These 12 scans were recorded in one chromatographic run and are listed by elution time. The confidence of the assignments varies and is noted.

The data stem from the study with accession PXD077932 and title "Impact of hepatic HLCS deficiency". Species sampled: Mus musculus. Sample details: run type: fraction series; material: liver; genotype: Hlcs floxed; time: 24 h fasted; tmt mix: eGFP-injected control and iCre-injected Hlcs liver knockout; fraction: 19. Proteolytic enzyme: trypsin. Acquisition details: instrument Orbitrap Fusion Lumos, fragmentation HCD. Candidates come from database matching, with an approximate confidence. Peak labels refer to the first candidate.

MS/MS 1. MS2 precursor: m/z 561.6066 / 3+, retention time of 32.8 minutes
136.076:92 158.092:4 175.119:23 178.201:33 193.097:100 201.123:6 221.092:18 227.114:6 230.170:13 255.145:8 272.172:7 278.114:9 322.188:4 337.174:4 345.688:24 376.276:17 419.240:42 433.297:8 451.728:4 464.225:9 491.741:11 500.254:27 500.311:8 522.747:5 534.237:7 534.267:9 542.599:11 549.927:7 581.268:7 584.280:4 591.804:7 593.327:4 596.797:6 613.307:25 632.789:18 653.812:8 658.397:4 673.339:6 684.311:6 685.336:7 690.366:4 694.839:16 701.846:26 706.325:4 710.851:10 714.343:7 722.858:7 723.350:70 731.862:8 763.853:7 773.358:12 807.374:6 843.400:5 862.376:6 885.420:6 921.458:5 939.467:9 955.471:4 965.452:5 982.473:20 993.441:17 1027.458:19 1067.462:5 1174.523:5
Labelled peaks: 175.119: y(1) +R | 272.172: y(2) +P | 419.240: y(3) +F | 534.267: y(4) +D | 690.366: y(5) +R | 345.688: y(5)^2+ | 451.728: y(7)^2+ +PD | 500.254: y(8)^2+ +P | 731.862: y(12)^2+ | 542.599: y(13)^3+ +Y | 221.092: b(2) +GY | 278.114: b(3) +G | 684.311: b(6) +YSR | 993.441: b(9) +PPD | 632.789: b(11)^2+ +RD | 706.325: b(12)^2+ +F | 158.092: y(1)-NH3 | 255.145: y(2)-NH3 | 673.339: y(5)-NH3 | 337.174: y(5)-NH3^2+ | 885.420: y(7)-NH3 | 982.473: y(8)-NH3 | 491.741: y(8)-NH3^2+ | 613.307: y(10)-NH3^2+ | 694.839: y(11)-NH3^2+ | 722.858: y(12)-H2O^2+ | 723.350: y(12)-NH3^2+ | 193.097: a(2) | 965.452: a(9) | 464.225: internal GYSR | 581.268: internal PPDRD | 136.076: Y immonium
Potential peptides:
* GYGYSRPPDRDFPR, probability 0.99
Formula: C75H107N23O22

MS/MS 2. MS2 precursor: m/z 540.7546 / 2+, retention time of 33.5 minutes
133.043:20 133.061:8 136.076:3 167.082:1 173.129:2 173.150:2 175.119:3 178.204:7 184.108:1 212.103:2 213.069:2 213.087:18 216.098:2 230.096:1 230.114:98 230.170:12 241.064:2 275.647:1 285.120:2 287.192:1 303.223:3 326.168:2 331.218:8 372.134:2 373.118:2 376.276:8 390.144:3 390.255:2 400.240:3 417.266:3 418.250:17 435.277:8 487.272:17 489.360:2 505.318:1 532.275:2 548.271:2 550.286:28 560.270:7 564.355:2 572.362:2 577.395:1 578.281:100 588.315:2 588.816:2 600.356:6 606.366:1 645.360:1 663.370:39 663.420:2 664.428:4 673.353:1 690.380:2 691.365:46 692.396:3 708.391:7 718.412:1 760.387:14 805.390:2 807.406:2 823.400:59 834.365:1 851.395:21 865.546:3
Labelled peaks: 133.061: y(1) +N | 230.114: y(2) +P | 390.144: y(3) +C[Carbamidomethyl] | 331.218: b(1) +[TMT6plex]-T | 418.250: b(2) +S | 578.281: b(3) +C[Carbamidomethyl] | 691.365: b(4) +L | 851.395: b(5) +C[Carbamidomethyl] | 212.103: y(2)-H2O | 213.087: y(2)-NH3 | 372.134: y(3)-H2O | 373.118: y(3)-NH3 | 400.240: b(2)-H2O | 560.270: b(3)-H2O | 673.353: b(4)-H2O | 303.223: a(1) | 390.255: a(2) | 550.286: a(3) | 663.370: a(4) | 823.400: a(5) | 133.043: C(cam) immonium | 230.170: tag ion
Potential peptides:
* [TMT6plex]-TSC[Carbamidomethyl]LC[Carbamidomethyl]PN, probability 0.99
Formula: C40[13C]4H74N11[15N]O15S2

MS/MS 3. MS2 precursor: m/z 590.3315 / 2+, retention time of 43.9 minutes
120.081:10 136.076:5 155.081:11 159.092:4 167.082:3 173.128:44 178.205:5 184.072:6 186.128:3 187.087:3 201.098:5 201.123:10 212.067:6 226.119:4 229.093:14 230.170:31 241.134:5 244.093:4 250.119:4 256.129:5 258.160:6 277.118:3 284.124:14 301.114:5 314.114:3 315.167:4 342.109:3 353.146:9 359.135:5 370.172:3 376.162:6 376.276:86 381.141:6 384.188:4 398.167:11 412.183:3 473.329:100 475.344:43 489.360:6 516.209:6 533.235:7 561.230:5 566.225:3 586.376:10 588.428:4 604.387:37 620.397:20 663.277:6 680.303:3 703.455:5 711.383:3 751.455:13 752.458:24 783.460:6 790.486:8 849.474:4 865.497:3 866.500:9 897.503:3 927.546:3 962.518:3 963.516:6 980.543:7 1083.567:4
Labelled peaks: 376.276: y(1) +K[TMT6plex] | 475.344: y(2) +V | 604.387: y(3) +E | 751.455: y(4) +F | 865.497: y(5) +N | 201.123: b(2) +SI | 315.167: b(3) +N | 586.376: y(3)-H2O | 962.518: y(6)-NH3 | 412.183: b(4)-NH3 | 173.128: a(2) | 376.162: internal NNF | 120.081: F immonium | 230.170: tag ion
Potential peptides:
* SINNFEVK[TMT6plex], probability 0.99
Formula: C50[13C]4H87N12[15N]O16

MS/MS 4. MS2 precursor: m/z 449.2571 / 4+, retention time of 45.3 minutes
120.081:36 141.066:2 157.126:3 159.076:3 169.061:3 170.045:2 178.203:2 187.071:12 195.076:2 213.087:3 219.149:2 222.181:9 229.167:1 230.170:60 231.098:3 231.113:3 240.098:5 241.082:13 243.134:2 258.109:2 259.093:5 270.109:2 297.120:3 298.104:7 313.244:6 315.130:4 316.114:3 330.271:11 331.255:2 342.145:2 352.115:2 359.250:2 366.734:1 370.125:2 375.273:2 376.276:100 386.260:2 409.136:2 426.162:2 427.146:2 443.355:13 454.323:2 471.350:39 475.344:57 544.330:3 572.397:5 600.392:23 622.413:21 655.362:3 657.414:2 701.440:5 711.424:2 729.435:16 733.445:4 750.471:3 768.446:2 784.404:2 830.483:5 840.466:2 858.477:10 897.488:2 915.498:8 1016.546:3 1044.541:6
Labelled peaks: 376.276: y(1) +K[TMT6plex] | 475.344: y(2) +V | 622.413: y(3) +F | 750.471: y(4) +Q | 471.350: b(2) +K[TMT6plex]L | 600.392: b(3) +E | 729.435: b(4) +E | 858.477: b(5) +E | 915.498: b(6) +G | 1044.541: b(7) +E | 359.250: y(1)-NH3 | 733.445: y(4)-NH3 | 454.323: b(2)-NH3 | 711.424: b(4)-H2O | 840.466: b(5)-H2O | 897.488: b(6)-H2O | 330.271: a(1) | 443.355: a(2) | 572.397: a(3) | 701.440: a(4) | 830.483: a(5) | 1016.546: a(7) | 159.076: internal EG-CO | 169.061: internal EG-H2O | 187.071: internal EG | 231.098: internal EE-CO | 240.098: internal EQ-H2O | 241.082: internal EE-H2O | 243.134: internal LE | 258.109: internal EQ | 259.093: internal EE | 297.120: internal GEQ-H2O | 298.104: internal EEG-H2O | 315.130: internal GEQ | 316.114: internal EEG | 120.081: F immonium | 230.170: tag ion
Potential peptides:
* K[TMT6plex]LEEEGEQFVK[TMT6plex], probability 0.90
* [TMT6plex]-KLEEEGEQFVK[TMT6plex], probability 0.10
Formula: C75[13C]8H134N16[15N]2O25

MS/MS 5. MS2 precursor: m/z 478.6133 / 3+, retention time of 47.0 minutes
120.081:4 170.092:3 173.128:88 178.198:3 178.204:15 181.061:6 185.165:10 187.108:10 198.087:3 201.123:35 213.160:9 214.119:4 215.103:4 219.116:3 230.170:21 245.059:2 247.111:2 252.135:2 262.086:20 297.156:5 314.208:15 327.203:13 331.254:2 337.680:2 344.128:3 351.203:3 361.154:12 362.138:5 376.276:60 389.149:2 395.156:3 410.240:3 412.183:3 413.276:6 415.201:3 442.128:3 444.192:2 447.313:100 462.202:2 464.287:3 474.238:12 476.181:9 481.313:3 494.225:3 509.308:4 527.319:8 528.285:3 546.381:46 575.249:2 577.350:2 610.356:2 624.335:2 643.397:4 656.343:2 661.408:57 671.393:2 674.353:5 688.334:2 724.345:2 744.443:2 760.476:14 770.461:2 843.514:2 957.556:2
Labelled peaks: 376.276: y(1) +K[TMT6plex] | 447.313: y(2) +A | 546.381: y(3) +V | 661.408: y(4) +D | 760.476: y(5) +V | 201.123: b(2) +TV | 314.208: b(3) +I | 413.276: b(4) +V | 527.319: b(5) +N | 674.353: b(6) +M[Oxidation] | 643.397: y(4)-H2O | 843.514: y(6)-CH4SO | 957.556: y(7)-CH4SO | 509.308: b(5)-H2O | 610.356: b(6)-CH4SO | 656.343: b(6)-H2O | 173.128: a(2) | 185.165: internal VI-CO | 187.108: internal VD-CO | 213.160: internal VI | 214.119: internal VN | 215.103: internal VD | 219.116: internal M[Oxidation]V-CO | 247.111: internal M[Oxidation]V | 262.086: internal NM[Oxidation] | 327.203: internal IVN | 361.154: internal VNM[Oxidation] | 362.138: internal M[Oxidation]VD | 474.238: internal IVNM[Oxidation] | 476.181: internal NM[Oxidation]VD | 230.170: tag ion
Potential peptides:
* TVIVNM[Oxidation]VDVAK[TMT6plex], probability 0.99
Formula: C60[13C]4H113N14[15N]O19S

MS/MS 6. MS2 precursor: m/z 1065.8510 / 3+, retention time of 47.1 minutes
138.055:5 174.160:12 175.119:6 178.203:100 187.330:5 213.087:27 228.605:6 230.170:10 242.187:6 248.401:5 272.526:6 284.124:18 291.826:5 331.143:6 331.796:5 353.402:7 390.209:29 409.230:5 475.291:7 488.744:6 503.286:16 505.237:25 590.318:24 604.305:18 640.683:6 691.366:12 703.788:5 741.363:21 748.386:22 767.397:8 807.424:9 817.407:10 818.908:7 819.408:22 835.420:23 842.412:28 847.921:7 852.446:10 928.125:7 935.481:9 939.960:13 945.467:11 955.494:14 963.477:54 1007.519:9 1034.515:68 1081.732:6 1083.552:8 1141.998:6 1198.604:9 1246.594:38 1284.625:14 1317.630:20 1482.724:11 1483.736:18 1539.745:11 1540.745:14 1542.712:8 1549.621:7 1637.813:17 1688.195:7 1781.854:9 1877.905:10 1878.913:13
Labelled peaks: 175.119: y(1) +R | 390.209: y(4) +SAG | 505.237: y(5) +D | 604.305: y(6) +V | 741.363: y(7) +H | 842.412: y(8) +T | 955.494: y(9) +L | 1083.552: y(10) +Q | 1284.625: y(12) +SN | 1482.724: y(14) +PT | 1539.745: y(15) +G | 818.908: y(16)^2+ +P | 1877.905: y(19) +PSG | 503.286: b(2) +[TMT6plex]-C[Carbamidomethyl]L | 590.318: b(3) +S | 691.366: b(4) +T | 748.386: b(5) +G | 835.420: b(6) +S | 963.477: b(7) +Q | 1034.515: b(8) +A | 1246.594: b(10) +PD | 1317.630: b(11) +A | 817.407: b(6)-H2O | 945.467: b(7)-H2O | 475.291: a(2) | 807.424: a(6) | 935.481: a(7) | 213.087: internal PD | 284.124: internal APD | 230.170: tag ion | 819.408: y(16)^2+ isotope | 1483.736: y(14) isotope | 1540.745: y(15) isotope | 1878.913: y(19) isotope
Potential peptides:
* [TMT6plex]-C[Carbamidomethyl]LSTGSQAPDAPSGPGPTSNQLTHVDSAGR selected as M+1, probability 0.99
Formula: C128[13C]4H213N40[15N]O49S

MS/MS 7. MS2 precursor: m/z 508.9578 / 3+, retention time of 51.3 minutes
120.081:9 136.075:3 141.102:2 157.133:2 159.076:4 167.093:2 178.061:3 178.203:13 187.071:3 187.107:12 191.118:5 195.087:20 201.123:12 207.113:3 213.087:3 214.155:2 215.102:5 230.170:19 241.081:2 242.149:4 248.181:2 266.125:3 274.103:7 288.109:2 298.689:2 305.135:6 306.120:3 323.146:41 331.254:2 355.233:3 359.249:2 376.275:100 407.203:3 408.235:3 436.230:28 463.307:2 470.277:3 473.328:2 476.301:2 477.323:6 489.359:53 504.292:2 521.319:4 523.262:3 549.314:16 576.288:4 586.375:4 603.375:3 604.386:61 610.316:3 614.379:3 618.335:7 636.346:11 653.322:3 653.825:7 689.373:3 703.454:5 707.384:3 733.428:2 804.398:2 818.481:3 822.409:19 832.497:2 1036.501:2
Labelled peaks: 376.275: y(1) +K[TMT6plex] | 489.359: y(2) +I | 604.386: y(3) +D | 703.454: y(4) +V | 818.481: y(5) +D | 195.087: b(2) +GH | 323.146: b(3) +Q | 436.230: b(4) +L | 549.314: b(5) +L | 636.346: b(6) +S | 707.384: b(7) +A | 822.409: b(8) +D | 1036.501: b(10) +VD | 359.249: y(1)-NH3 | 586.375: y(3)-H2O | 305.135: b(3)-H2O | 306.120: b(3)-NH3 | 618.335: b(6)-H2O | 689.373: b(7)-H2O | 804.398: b(8)-H2O | 167.093: a(2) | 408.235: a(4) | 521.319: a(5) | 159.076: internal SA | 187.071: internal AD | 187.107: internal DV-CO | 201.123: internal LS | 214.155: internal QL-CO | 215.102: internal DV | 242.149: internal QL | 266.125: internal HQ | 274.103: internal SAD | 355.233: internal QLL | 230.170: tag ion
Potential peptides:
* GHQLLSADVDIK[TMT6plex], probability 0.99
Formula: C64[13C]4H114N17[15N]O21

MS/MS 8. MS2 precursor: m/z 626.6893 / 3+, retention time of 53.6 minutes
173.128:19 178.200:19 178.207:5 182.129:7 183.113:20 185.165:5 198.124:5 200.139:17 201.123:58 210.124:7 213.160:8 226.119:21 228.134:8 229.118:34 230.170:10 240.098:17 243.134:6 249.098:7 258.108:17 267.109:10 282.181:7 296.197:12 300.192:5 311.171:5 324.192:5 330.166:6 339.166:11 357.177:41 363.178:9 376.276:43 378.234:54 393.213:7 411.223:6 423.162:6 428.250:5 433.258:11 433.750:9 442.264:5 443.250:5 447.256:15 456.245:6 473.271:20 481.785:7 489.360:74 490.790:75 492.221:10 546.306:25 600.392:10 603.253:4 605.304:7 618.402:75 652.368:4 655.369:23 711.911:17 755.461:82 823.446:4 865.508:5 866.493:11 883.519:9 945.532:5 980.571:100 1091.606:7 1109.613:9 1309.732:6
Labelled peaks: 376.276: y(1) +K[TMT6plex] | 489.360: y(2) +L | 618.402: y(3) +E | 755.461: y(4) +H | 378.234: y(4)^2+ | 883.519: y(5) +Q | 442.264: y(5)^2+ | 980.571: y(6) +P | 490.790: y(6)^2+ | 1109.613: y(7) +E | 1309.732: y(9) +SL | 655.369: y(9)^2+ | 711.911: y(10)^2+ +L | 229.118: b(2) +VE | 357.177: b(3) +Q | 456.245: b(4) +V | 600.392: y(3)-H2O | 865.508: y(5)-H2O | 866.493: y(5)-NH3 | 433.258: y(5)-H2O^2+ | 433.750: y(5)-NH3^2+ | 481.785: y(6)-H2O^2+ | 1091.606: y(7)-H2O | 546.306: y(7)-H2O^2+ | 339.166: b(3)-H2O | 201.123: a(2) | 428.250: a(4) | 185.165: internal VL-CO | 198.124: internal PQ-CO | 200.139: internal QV-CO | 213.160: internal VL | 226.119: internal PQ | 228.134: internal QV | 240.098: internal EQ-H2O | 243.134: internal LE | 249.098: internal HE-H2O | 258.108: internal EQ | 267.109: internal HE | 282.181: internal VLS-H2O | 300.192: internal VLS | 330.166: internal SLE | 363.178: internal PQH | 443.250: internal LSLE | 492.221: internal EPQH | 605.304: internal PQHEL | 230.170: tag ion
Potential peptides:
* VEQVLSLEPQHELK[TMT6plex], probability 0.99
Formula: C81[13C]4H141N20[15N]O26

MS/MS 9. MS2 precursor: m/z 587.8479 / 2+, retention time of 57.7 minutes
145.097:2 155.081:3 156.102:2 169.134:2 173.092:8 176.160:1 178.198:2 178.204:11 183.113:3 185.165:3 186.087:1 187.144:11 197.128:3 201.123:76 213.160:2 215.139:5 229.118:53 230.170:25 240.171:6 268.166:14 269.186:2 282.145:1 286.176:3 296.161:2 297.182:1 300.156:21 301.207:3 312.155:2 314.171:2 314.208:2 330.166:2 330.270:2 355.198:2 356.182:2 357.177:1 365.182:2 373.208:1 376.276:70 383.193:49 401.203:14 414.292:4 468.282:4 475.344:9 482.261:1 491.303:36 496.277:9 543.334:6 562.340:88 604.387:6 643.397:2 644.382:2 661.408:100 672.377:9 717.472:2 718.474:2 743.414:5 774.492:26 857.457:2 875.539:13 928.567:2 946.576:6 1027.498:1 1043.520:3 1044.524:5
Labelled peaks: 376.276: y(1) +K[TMT6plex] | 491.303: y(2) +D | 562.340: y(3) +A | 661.408: y(4) +V | 774.492: y(5) +I | 875.539: y(6) +T | 946.576: y(7) +A | 229.118: b(2) +DI | 300.156: b(3) +A | 401.203: b(4) +T | 643.397: y(4)-H2O | 644.382: y(4)-NH3 | 928.567: y(7)-H2O | 282.145: b(3)-H2O | 383.193: b(4)-H2O | 496.277: b(5)-H2O | 201.123: a(2) | 373.208: a(4) | 145.097: internal AT-CO | 155.081: internal AT-H2O | 173.092: internal AT | 185.165: internal IV-CO | 187.144: internal TI-CO | 197.128: internal TI-H2O | 213.160: internal IV | 215.139: internal TI | 268.166: internal IAT-H2O | 286.176: internal IAT | 314.208: internal TIV | 230.170: tag ion
Potential peptides:
* DIATIVADK[TMT6plex], probability 0.99
Formula: C49[13C]4H92N11[15N]O17

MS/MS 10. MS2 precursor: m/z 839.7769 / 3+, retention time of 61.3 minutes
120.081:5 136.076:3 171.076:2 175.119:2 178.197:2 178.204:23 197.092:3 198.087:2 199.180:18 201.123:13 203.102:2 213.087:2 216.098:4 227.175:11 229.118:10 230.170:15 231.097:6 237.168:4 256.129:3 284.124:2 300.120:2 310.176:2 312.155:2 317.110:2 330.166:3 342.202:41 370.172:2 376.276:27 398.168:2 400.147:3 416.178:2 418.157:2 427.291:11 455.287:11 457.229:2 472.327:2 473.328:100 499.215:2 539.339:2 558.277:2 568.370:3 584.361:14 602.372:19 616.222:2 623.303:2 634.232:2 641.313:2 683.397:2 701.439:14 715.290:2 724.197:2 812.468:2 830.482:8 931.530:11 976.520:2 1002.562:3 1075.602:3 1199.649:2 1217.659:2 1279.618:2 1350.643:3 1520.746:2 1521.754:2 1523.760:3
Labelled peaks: 376.276: y(1) +K[TMT6plex] | 473.328: y(2) +P | 237.168: y(2)^2+ | 602.372: y(3) +E | 701.439: y(4) +V | 830.482: y(5) +E | 931.530: y(6) +T | 1002.562: y(7) +A | 1217.659: y(9) +NT | 227.175: b(2) +II | 342.202: b(3) +D | 455.287: b(4) +I | 568.370: b(5) +I | 683.397: b(6) +D | 584.361: y(3)-H2O | 812.468: y(5)-H2O | 1199.649: y(9)-H2O | 199.180: a(2) | 427.291: a(4) | 198.087: internal NT-H2O | 201.123: internal ID-CO | 203.102: internal TT | 213.087: internal TE-H2O | 216.098: internal NT | 229.118: internal ID | 231.097: internal TE | 312.155: internal IDT-H2O | 317.110: internal GSGD | 330.166: internal IDT | 457.229: internal DIID | 230.170: tag ion
Potential peptides:
* IIDIIDTTGSGDVNTATEVEPK[TMT6plex], probability 0.99
Formula: C105[13C]4H182N25[15N]O41

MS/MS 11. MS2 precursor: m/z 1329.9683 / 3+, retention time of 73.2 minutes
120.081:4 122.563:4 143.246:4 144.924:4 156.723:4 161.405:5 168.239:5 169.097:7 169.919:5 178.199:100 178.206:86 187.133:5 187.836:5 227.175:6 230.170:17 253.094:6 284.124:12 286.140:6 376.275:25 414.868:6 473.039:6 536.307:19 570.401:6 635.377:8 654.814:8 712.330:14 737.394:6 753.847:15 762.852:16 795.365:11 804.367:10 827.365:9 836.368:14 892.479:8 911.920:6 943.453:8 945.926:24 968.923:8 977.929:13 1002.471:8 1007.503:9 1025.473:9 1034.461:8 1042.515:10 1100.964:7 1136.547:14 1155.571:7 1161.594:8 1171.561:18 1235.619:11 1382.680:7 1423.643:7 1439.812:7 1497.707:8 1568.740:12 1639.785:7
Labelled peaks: 376.275: y(1) +K[TMT6plex] | 536.307: y(2) +C[Carbamidomethyl] | 635.377: y(3) +V | 892.479: y(5) +QE | 1007.503: y(6) +D | 1136.547: y(7) +E | 1235.619: y(8) +V | 1382.680: y(9) +F | 1497.707: y(10) +D | 1568.740: y(11) +A | 1639.785: y(12) +A | 943.453: b(6) | 1042.515: b(7) +V | 1171.561: b(8) +E | 654.814: b(9)^2+ +H | 1423.643: b(10) +D | 712.330: b(10)^2+ | 762.852: b(11)^2+ +T | 836.368: b(12)^2+ +M[Oxidation] | 977.929: b(15)^2+ +PAD | 1034.461: b(16)^2+ +L | 753.847: b(11)-H2O^2+ | 827.365: b(12)-H2O^2+ | 968.923: b(15)-H2O^2+ | 1025.473: b(16)-H2O^2+ | 169.097: internal PA | 253.094: internal HD | 284.124: internal PAD | 120.081: F immonium | 230.170: tag ion
Potential peptides:
* [TMT6plex]-AH[Oxidation]C[Carbamidomethyl]LSEVEHDTM[Oxidation]PADLPAIAADFVEDQEVC[Carbamidomethyl]K[TMT6plex], probability 0.70
* anything else, probability 0.30

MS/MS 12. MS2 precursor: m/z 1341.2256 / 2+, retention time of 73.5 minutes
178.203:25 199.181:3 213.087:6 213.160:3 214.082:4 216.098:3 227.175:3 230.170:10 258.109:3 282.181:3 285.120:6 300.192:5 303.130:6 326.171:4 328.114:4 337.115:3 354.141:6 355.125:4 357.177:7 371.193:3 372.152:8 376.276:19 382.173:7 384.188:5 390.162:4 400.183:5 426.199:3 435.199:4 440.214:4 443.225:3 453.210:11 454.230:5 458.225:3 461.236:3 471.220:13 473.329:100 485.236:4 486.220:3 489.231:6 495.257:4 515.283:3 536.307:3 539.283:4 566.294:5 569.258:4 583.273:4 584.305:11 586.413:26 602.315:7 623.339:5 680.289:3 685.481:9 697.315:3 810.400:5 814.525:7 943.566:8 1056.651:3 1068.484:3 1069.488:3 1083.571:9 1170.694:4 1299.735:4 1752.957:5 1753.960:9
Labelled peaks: 376.276: y(1) +K[TMT6plex] | 473.329: y(2) +P | 586.413: y(3) +L | 685.481: y(4) +V | 814.525: y(5) +E | 943.566: y(6) +E | 1056.651: y(7) +L | 1170.694: y(8) +N | 1299.735: y(9) +E | 1752.957: y(13) | 303.130: b(4) | 390.162: b(5) +S | 489.231: b(6) +V | 602.315: b(7) +L | 214.082: b(3)-H2O | 285.120: b(4)-H2O | 372.152: b(5)-H2O | 471.220: b(6)-H2O | 584.305: b(7)-H2O | 461.236: a(6) | 199.181: internal LI-CO | 213.087: internal DP | 213.160: internal VL | 216.098: internal SGA | 227.175: internal LI | 258.109: internal QE | 282.181: internal SVL-H2O | 300.192: internal SVL | 326.171: internal PDL | 328.114: internal DPD | 357.177: internal DLQ | 371.193: internal LQE | 454.230: internal PDLQ | 485.236: internal LQEN | 486.220: internal DLQE | 583.273: internal PDLQE | 697.315: internal PDLQEN | 230.170: tag ion | 1753.960: y(13) isotope
Potential peptides:
* SSGASVLIVDPDLQENLEEVLPK[TMT6plex], probability 0.99
Formula: C115[13C]4H198N27[15N]O41